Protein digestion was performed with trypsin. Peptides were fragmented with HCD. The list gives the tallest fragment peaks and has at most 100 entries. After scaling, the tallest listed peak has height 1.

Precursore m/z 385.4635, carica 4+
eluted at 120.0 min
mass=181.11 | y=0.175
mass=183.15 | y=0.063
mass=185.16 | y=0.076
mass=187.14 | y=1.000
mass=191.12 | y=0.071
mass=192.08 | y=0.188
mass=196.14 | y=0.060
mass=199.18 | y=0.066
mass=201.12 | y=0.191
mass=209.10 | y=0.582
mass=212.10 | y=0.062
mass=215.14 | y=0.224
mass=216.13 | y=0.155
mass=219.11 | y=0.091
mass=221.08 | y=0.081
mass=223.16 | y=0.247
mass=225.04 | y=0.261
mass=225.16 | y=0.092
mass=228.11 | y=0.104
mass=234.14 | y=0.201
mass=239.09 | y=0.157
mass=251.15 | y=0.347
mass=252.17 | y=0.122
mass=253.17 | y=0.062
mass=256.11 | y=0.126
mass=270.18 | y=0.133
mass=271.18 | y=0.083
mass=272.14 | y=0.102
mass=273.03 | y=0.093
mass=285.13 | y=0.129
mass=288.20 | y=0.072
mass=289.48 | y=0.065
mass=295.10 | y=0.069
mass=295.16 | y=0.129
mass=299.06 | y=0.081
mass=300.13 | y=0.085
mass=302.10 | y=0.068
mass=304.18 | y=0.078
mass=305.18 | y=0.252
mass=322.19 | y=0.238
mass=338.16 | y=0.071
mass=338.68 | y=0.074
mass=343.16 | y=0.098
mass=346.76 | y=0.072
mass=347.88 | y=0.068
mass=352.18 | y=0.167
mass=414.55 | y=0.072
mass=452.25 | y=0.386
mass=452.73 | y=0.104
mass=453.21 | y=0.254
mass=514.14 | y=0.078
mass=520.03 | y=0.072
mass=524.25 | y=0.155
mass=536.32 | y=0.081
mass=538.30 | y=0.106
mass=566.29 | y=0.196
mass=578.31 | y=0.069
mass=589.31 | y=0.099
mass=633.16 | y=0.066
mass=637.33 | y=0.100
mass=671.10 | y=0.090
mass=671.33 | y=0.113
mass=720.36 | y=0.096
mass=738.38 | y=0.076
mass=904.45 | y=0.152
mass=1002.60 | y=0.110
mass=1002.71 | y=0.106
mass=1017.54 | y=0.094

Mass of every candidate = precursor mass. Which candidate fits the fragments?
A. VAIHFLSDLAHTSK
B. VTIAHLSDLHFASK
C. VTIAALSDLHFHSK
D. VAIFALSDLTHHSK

B; VTIAHLSDLHFASK. A count of matched b and y ions gives 1 for A, 9 for B, 4 for C and 1 for D.

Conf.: 99%
Peak labels:
- b(2)+, 201.12
- y(2)-H2O+, 216.13
- y(2)+, 234.14
- y(5)++, 295.16
- y(3)+, 305.18
- y(4)+, 452.25
- y(8)++, 452.73
- y(5)+, 589.31
- y(8)+, 904.45
- y(9)+, 1017.54